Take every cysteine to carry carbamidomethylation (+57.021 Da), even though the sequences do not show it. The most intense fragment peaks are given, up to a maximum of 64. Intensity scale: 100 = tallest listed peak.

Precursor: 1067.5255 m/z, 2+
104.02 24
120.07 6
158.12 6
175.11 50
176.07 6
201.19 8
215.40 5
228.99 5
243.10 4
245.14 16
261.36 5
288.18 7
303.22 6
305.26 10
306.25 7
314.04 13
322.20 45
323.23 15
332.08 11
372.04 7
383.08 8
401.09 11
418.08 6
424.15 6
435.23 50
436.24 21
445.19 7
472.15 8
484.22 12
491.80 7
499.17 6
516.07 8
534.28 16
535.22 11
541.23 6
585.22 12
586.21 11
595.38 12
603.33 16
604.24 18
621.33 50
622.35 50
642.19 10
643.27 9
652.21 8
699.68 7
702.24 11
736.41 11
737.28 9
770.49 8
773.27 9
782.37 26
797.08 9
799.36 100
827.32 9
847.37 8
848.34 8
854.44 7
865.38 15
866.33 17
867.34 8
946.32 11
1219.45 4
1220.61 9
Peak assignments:
799.36: y7
175.11: y1
621.33: a6
782.37: y7-17
104.02: imm. M
702.24: y6 or b7-18
946.32: y8
158.12: y1-17
120.07: imm. F
303.22: y2
Call: TLM(ox)SAEANLAGLFPPNGMQR - 0.60
Precursor neutral mass: 2133.036 Da

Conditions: The digestion used trypsin. Mass spectrometer: Orbitrap Fusion Lumos. Low-resolution MS/MS; allow 0.5 m/z on fragment masses.